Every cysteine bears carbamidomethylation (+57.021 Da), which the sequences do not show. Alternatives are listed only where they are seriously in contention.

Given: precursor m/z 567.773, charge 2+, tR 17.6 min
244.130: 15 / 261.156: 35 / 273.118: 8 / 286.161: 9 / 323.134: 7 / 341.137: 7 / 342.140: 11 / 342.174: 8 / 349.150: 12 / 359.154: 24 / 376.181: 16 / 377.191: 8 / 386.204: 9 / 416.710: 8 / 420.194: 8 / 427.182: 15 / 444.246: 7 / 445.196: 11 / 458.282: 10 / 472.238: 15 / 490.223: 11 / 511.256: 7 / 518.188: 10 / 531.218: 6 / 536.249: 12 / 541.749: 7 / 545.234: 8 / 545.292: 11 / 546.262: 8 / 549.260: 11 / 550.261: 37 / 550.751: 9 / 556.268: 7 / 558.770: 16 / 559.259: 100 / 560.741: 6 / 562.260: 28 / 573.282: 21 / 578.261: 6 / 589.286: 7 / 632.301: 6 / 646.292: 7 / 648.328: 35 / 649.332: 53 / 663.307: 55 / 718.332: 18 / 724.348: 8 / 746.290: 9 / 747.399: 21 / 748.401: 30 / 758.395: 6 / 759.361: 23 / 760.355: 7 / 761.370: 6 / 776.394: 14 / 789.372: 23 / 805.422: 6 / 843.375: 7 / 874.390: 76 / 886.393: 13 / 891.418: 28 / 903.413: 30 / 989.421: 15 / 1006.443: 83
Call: KDDLTWDNK (confident, 99%)
Formula: C49H75N13O18; Calculated monoisotopic mass: 1133.5353 Da; Intensity explained: 52%; Backbone bonds with an ion: 7 of 8; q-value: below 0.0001; Observed mass: 1133.531 Da
Peak annotations: 261.156 (y2); 376.181 (y3); 562.260 (y4); 663.307 (y5); 776.394 (y6); 891.418 (y7); 1006.443 (y8); 244.130 (b2); 359.154 (b3); 472.238 (b4); 573.282 (b5); 759.361 (b6); 874.390 (b7); 545.234 (y4-NH3); 273.118 (y4-NH3^2); 989.421 (y8-NH3); 444.246 (a4); 545.292 (a5); 558.770 (p-H2O^2); 559.259 (p-NH3^2)

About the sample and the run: Sample from Flavobacterium sp. F52. Whole-cell proteomics of Flavobacterium strains grown on xyloglucan versus glucose as sole carbon source to identify the machinery for xyloglucan utilisation. Triplicate cultures were compared by label-free quantification, revealing an induced polysaccharide utilisation locus (XyGUL). Sample conditions: material: whole cells; medium: minimal A medium with glucose. The digest was prepared with trypsin. Measurements were performed with Orbitrap Fusion as the instrument.